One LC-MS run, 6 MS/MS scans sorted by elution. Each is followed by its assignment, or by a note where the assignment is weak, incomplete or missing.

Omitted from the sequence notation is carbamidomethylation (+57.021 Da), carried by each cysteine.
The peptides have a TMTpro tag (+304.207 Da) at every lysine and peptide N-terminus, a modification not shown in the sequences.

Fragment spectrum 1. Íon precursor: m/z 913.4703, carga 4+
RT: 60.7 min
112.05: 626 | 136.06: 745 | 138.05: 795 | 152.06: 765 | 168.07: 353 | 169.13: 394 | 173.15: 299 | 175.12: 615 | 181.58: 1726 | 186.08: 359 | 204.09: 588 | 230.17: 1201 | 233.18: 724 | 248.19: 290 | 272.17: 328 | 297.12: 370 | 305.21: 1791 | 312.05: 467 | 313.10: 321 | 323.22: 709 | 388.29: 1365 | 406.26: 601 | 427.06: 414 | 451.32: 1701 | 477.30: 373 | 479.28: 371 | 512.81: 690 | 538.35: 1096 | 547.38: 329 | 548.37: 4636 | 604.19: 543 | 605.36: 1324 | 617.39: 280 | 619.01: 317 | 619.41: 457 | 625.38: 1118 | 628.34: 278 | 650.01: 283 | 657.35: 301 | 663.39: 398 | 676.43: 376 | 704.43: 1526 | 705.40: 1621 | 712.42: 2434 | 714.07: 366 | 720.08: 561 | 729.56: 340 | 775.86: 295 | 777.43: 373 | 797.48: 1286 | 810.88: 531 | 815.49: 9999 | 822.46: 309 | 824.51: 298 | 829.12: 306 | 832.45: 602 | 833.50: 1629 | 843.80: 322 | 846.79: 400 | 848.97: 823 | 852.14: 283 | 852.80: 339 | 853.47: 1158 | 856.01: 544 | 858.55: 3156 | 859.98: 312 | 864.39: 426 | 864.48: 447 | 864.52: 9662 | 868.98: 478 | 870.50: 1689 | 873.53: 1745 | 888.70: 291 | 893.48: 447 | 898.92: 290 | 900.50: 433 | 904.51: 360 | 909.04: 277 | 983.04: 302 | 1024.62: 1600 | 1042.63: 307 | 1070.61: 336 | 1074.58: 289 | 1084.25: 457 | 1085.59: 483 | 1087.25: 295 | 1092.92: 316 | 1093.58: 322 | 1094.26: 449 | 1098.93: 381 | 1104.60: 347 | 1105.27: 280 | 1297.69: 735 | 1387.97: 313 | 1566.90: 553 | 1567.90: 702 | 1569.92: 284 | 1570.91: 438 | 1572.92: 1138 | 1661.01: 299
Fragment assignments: y(1) +K at 451.32, y(2) +S at 538.35, y(3) +S at 625.38, y(4) +S at 712.42, y(11) at 1297.69, b(9) 2+ at 824.51, b(9)-H2O 2+ at 815.49, b(13)-NH3 2+ at 1085.59, a(1) at 406.26, whole tag at 305.21
Peptide call: ERPVQSLKTS(+79.97)RDTS(+79.97)PSSGSAVSSSK
Match confidence: doubtful, 20%
Competing matches: ERPVQSLKTSRDT(+79.97)S(+79.97)PSSGSAVSSSK (doubtful, 15%); ERPVQS(+79.97)LKTSRDTS(+79.97)PSSGSAVSSSK (doubtful, 10%); ERPVQSLKT(+79.97)SRDTS(+79.97)PSSGSAVSSSK (doubtful, 10%); other (tentative, 45%)

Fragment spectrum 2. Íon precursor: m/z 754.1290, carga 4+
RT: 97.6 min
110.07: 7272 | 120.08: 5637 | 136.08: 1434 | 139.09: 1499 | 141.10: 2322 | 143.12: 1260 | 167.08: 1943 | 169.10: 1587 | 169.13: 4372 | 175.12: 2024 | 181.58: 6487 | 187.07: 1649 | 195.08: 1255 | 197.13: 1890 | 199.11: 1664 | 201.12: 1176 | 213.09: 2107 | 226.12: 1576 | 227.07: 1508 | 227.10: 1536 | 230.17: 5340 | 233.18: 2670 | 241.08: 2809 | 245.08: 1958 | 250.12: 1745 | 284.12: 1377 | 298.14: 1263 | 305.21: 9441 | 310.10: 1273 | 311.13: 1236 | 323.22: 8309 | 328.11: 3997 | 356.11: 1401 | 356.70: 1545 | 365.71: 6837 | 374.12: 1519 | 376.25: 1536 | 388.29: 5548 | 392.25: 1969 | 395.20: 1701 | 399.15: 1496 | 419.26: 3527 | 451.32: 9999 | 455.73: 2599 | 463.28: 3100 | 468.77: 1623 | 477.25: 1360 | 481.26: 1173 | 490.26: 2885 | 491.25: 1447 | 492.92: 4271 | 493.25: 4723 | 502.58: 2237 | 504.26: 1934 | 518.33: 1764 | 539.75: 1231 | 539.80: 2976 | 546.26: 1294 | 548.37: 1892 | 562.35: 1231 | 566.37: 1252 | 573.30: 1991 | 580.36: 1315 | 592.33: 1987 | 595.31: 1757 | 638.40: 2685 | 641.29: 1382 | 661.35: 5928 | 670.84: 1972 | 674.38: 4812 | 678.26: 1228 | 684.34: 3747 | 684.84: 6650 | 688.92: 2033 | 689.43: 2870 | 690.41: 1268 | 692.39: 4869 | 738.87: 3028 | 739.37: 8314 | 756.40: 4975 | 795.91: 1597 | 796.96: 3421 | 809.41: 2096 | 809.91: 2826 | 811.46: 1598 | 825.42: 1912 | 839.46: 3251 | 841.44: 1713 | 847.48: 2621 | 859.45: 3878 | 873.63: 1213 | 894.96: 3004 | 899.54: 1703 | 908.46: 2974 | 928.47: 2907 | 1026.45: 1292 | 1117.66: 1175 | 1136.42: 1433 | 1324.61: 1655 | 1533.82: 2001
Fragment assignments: y(1) +K at 451.32, y(4) 2+ +TFK at 566.37, y(6) 2+ +GS at 638.40, y(7) 2+ +T at 688.92, y(9) 2+ +SE at 796.96, y(10) 2+ +T at 847.48, b(1) +S at 392.25, b(2) +A at 463.28, b(3) +E at 592.33, b(4)-H3PO4 at 661.35, b(6)-H3PO4 at 859.45, b(7)-H3PO4 at 1026.45, imm(F) at 120.08, whole tag at 305.21, y(7) 2+ isotope at 689.43
Peptide call: SAES(+79.97)PTS(+79.97)PVTSETGSTFKK
Match confidence: fairly confident, 90%
Chemical formula: C106[13C]21H210N24[15N]6O48P2; Theoretical neutral mass: 3012.4916 Da; From protein: A-kinase anchor protein 12 (AKAP12, Q02952)

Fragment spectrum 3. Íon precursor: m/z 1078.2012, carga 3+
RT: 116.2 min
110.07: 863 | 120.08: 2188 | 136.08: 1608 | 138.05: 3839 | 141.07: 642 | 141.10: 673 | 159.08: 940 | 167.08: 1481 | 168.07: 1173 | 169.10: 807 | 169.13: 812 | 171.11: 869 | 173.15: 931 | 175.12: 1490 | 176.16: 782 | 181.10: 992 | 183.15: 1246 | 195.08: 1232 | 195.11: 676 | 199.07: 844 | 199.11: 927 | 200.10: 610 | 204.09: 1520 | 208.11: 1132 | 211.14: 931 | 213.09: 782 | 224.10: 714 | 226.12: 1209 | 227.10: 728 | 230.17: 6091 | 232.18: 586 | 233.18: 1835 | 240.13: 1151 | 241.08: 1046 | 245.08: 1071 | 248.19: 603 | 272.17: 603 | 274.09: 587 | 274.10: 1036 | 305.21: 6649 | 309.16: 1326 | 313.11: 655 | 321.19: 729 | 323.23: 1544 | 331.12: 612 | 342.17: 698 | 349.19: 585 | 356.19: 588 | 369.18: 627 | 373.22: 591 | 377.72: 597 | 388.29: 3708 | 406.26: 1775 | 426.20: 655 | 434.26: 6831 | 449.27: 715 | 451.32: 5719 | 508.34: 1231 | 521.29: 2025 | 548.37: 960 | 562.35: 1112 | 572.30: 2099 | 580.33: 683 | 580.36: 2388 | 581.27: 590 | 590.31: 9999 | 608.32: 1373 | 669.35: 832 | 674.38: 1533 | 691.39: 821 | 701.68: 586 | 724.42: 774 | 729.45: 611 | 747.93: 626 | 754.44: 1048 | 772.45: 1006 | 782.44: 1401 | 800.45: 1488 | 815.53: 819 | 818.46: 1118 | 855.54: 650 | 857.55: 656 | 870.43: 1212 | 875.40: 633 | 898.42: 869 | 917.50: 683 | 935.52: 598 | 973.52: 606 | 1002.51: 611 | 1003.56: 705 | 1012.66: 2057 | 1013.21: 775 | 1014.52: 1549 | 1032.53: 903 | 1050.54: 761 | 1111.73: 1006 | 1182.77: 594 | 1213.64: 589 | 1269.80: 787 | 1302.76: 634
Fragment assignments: y(1) +K at 451.32, y(2) +E at 580.36, y(3) +K at 1012.66, y(4) +V at 1111.73, y(5) +A at 1182.77, y(6) +S at 1269.80, y(8) 2+ +ST at 729.45, b(1) +E at 434.26, b(2) +S at 521.29, b(3) +S at 608.32, b(5) +PL at 818.46, y(2)-H2O at 562.35, b(3)-H2O at 590.31, b(5)-H2O at 800.45, b(7)-H3PO4 at 1050.54, a(1) at 406.26, a(3) at 580.33, imm(F) at 120.08, imm(Y) at 136.08, whole tag at 305.21
Peptide call: ESSPLYS(+79.97)PT(+79.97)FSDSTSAVKEK
Match confidence: doubtful, 30%
Competing matches: ESSPLYS(+79.97)PTFS(+79.97)DSTSAVKEK (doubtful, 30%); ESSPLY(+79.97)S(+79.97)PTFSDSTSAVKEK (doubtful, 10%); ESS(+79.97)PLYS(+79.97)PTFSDSTSAVKEK (doubtful, 5%); other (doubtful, 25%)

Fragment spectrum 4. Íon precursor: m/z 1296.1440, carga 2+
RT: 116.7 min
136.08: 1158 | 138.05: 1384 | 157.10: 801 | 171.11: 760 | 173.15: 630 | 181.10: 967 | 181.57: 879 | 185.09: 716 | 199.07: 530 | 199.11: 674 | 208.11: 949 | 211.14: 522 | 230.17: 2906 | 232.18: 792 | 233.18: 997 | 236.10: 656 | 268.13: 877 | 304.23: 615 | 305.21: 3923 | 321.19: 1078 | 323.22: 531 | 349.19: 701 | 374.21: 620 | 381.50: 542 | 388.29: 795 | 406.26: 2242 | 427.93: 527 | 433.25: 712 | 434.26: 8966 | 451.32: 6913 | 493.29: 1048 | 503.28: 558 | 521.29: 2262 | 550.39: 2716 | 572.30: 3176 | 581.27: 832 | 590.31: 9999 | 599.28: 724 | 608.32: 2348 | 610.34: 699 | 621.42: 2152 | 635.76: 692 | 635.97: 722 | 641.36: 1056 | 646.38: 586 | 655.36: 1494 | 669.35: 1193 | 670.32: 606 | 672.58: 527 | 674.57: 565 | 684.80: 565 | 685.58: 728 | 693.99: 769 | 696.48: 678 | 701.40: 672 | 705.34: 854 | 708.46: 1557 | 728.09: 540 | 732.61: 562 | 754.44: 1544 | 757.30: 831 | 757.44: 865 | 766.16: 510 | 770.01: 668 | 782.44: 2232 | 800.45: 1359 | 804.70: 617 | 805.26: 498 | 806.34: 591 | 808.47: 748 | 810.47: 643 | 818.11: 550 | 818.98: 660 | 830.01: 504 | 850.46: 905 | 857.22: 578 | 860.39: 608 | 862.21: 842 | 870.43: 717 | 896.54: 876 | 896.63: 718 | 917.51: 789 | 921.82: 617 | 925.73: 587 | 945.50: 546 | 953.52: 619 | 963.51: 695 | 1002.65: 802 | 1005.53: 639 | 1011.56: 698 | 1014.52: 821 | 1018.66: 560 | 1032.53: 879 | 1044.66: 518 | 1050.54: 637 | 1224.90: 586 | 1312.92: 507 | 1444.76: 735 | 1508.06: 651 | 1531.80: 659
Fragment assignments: y(1) +K at 451.32, y(2) +V at 550.39, y(3) +A at 621.42, y(4) +S at 708.46, y(6) +ST at 896.54, y(7) +D at 1011.56, b(1) +E at 434.26, b(2) +S at 521.29, b(3) +S at 608.32, b(2)-H2O at 503.28, b(3)-H2O at 590.31, b(5)-H2O at 800.45, b(6)-H2O at 963.51, b(7)-H3PO4 at 1050.54, a(1) at 406.26, a(2) at 493.29, int(PLY) at 374.21, imm(Y) at 136.08, whole tag at 305.21
Peptide call: ESSPLYS(+79.97)PTFSDSTSAVK
Match confidence: tentative, 55%
Competing matches: ESS(+79.97)PLYSPTFSDSTSAVK (doubtful, 35%)
From protein: Microtubule-associated protein 1B (MAP1B, P46821)

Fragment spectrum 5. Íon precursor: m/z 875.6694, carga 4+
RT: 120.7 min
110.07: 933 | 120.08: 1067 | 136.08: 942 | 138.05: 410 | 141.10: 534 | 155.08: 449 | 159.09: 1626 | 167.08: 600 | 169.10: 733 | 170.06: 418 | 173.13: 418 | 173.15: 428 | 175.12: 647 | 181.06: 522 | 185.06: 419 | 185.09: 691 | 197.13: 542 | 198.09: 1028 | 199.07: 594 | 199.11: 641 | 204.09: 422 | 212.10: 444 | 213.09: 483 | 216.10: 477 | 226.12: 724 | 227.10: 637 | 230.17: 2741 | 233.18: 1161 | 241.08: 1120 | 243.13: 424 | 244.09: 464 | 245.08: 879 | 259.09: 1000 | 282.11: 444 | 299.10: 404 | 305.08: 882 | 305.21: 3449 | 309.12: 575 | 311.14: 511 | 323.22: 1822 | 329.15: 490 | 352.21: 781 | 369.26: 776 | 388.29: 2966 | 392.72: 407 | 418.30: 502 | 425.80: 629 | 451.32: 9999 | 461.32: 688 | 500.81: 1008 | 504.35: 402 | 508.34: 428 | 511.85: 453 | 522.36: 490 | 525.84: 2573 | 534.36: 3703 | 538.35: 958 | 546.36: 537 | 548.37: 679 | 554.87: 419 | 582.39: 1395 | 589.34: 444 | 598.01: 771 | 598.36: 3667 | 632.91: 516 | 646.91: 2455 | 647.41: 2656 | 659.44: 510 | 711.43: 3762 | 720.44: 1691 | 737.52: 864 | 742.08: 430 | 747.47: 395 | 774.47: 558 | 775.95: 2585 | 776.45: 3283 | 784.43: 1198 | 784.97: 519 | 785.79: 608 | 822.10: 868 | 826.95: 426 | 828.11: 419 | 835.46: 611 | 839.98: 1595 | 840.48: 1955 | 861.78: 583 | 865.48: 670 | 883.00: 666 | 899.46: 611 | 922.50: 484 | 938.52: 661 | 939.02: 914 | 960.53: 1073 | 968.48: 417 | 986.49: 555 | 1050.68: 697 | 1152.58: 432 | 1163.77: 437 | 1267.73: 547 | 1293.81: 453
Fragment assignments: y(1) +K at 451.32, y(2) +M(+15.99) at 598.36, y(3) +W at 784.43, y(3) 2+ at 392.72, y(4) +D at 899.46, y(5) +S at 986.49, b(1) +K at 737.52, b(1) 2+ at 369.26, b(2) 2+ +I at 425.80, b(3) 2+ +A at 461.32, b(4) +E at 1050.68, b(4) 2+ at 525.84, b(5) +L at 1163.77, b(5) 2+ at 582.39, b(6) 2+ +E at 646.91, b(7) 2+ +E at 711.43, b(8) 2+ +E at 775.95, b(9) 2+ +Q at 839.98, y(2)-CH4SO at 534.36, y(3)-CH4SO at 720.44, y(4)-CH4SO at 835.46, y(5)-CH4SO at 922.50, y(5)-H2O at 968.48, b(11)-H3PO4 2+ at 938.52, imm(W) at 159.09, whole tag at 305.21, b(6) 2+ isotope at 647.41, b(8) 2+ isotope at 776.45, b(9) 2+ isotope at 840.48, b(11)-H3PO4 2+ isotope at 939.02
Peptide call: KIAELEEEQS(+79.97)QGS(+79.97)TTNSDWM(+15.99)K
Match confidence: doubtful, 25%
Competing matches: KIAELEEEQS(+79.97)QGST(+79.97)TNSDWM(+15.99)K (doubtful, 20%); KIAELEEEQS(+79.97)QGSTT(+79.97)NSDWM(+15.99)K (doubtful, 15%); KIAELEEEQSQGS(+79.97)T(+79.97)TNSDWM(+15.99)K (doubtful, 10%); other (doubtful, 30%)

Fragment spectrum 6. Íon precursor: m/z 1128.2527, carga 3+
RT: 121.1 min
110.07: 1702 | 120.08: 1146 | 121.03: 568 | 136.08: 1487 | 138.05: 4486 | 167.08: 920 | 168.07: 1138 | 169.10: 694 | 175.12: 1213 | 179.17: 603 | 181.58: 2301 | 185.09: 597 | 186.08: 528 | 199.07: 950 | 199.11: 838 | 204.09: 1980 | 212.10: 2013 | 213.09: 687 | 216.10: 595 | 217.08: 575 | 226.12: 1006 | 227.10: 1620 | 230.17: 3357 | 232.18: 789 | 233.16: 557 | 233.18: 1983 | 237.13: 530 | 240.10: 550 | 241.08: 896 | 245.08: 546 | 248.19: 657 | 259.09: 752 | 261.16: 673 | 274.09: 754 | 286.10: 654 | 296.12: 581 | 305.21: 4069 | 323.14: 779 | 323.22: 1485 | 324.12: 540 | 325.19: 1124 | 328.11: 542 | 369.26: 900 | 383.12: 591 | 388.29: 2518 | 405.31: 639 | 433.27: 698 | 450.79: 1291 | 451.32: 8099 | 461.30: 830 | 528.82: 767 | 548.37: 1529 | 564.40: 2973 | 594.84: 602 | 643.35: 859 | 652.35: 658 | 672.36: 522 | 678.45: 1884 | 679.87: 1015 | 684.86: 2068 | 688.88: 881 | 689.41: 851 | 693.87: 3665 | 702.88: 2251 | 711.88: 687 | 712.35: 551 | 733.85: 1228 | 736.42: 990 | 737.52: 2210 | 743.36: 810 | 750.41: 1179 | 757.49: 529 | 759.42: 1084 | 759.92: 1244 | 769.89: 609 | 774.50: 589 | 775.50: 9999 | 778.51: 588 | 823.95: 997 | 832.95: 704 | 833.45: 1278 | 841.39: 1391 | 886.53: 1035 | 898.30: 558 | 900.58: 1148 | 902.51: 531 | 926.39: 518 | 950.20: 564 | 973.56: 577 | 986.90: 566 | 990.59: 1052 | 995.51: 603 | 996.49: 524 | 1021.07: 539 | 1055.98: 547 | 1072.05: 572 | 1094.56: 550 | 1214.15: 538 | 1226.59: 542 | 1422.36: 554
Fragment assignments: y(1) +K at 451.32, y(2) +L at 564.40, y(3) +N at 678.45, y(4) +P at 775.50, y(6) +SQ at 990.59, b(1) +K at 737.52, b(1) 2+ at 369.26, b(2) +Y at 900.58, b(2) 2+ at 450.79, y(4)-H2O at 757.49, y(5)-NH3 at 886.53, y(6)-NH3 at 973.56, b(4)-H3PO4 2+ at 528.82, b(6)-H3PO4 2+ at 652.35, b(7)-H3PO4 2+ at 702.88, b(8)-H3PO4 2+ at 759.42, b(9)-H3PO4 2+ at 832.95, int(PNL) at 325.19, imm(F) at 120.08, imm(Y) at 136.08, whole tag at 305.21, b(8)-H3PO4 2+ isotope at 759.92, b(9)-H3PO4 2+ isotope at 833.45
Peptide call: KYSS(+79.97)CSTIFLDDSTVSQPNLK
Match confidence: tentative, 55%
Competing matches: KYS(+79.97)SCSTIFLDDSTVSQPNLK (doubtful, 35%); KYSSCS(+79.97)TIFLDDSTVSQPNLK (doubtful, 5%)
From protein: Cyclin-Y (CCNY, Q8ND76)

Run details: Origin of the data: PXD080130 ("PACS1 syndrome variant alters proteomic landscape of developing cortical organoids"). The analysed material came from Homo sapiens. Sample conditions: material: cortical organoids. Protease: trypsin. Setup: Orbitrap Fusion Lumos, HCD.